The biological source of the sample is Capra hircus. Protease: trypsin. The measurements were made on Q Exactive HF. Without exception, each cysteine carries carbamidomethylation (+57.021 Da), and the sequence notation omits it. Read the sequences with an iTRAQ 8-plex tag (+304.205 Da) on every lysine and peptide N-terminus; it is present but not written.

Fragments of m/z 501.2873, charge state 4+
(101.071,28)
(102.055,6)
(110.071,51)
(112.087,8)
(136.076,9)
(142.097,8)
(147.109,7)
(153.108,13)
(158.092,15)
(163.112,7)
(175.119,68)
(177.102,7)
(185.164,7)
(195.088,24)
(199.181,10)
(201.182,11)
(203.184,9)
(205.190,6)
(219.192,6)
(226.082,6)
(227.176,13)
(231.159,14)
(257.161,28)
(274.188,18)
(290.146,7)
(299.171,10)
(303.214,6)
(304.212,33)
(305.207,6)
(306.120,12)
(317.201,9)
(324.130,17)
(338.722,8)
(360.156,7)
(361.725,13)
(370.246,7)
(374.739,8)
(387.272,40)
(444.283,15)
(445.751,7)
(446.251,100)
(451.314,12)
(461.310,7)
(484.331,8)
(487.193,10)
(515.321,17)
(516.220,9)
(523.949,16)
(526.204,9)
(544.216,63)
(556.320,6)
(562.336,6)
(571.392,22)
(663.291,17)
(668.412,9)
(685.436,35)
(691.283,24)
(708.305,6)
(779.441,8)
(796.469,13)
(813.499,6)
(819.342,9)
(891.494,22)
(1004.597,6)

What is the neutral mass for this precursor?
2001.120 Da, i.e. (m/z − 1.00728) × 4.

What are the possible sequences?
1. RAPFDLFEN[Deamidated]RK | high, 99%

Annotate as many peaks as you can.
451.314  y1
304.212  y2(2+)
361.725  y3(2+)
556.320  y6(2+)
461.310  b1
231.159  b1(2+)
891.494  b5
446.251  b5(2+)
515.321  b2-NH3
360.156  int. PFD
102.055  immonium E
112.087  immonium R-NH3